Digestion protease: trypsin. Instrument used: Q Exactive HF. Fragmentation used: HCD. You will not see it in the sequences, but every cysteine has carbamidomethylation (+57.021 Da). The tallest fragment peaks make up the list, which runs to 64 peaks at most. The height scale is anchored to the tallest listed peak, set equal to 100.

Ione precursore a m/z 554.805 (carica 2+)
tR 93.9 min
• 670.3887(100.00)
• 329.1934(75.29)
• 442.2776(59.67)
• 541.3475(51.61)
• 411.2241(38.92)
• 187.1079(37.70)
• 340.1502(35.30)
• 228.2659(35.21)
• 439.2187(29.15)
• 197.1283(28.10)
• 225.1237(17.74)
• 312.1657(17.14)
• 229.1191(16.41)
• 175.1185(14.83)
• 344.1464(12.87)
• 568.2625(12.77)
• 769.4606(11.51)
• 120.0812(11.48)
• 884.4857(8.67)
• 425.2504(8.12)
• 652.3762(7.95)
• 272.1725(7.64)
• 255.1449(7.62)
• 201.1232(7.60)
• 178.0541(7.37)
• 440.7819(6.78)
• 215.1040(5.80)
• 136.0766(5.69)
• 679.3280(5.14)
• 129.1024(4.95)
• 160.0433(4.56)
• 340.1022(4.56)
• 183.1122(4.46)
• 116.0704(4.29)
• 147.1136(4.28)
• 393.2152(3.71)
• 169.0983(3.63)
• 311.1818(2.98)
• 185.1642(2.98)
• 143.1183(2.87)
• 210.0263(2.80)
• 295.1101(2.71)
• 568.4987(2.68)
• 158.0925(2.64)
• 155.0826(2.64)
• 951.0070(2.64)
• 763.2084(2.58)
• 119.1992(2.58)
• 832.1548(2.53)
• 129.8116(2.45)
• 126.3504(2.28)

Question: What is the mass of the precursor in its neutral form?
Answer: A neutral mass of 1107.595 Da follows from (m/z − 1.00728) × 2.

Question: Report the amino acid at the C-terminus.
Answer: R (arginine).

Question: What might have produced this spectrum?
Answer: (pyro)-QIDVEVIGPR (prob. 0.99)

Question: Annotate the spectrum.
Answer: 155.0826: internal GP, 158.0925: y_1-17, 175.1185: y_1, 187.1079: internal DV-28, 197.1283: a_2, 201.1232: internal ID-28, 215.1040: internal DV, 225.1237: b_2, 229.1191: internal ID, 255.1449: y_2-17, 272.1725: y_2, 311.1818: y_3-18, 312.1657: y_3-17, 329.1934: y_3, 340.1502: b_3, 344.1464: internal DVE, 411.2241: a_4, 425.2504: y_4-17, 439.2187: b_4, 442.2776: y_4, 541.3475: y_5, 568.2625: b_5, 652.3762: y_6-18, 670.3887: y_6, 769.4606: y_7, 884.4857: y_8

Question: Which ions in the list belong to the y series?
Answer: y1, y2, y3, y4, y5, y6, y7 and y8.

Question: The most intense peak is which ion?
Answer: m/z 670.3887, ion y_6, the last 6 residues (EVIGPR), charge 1+.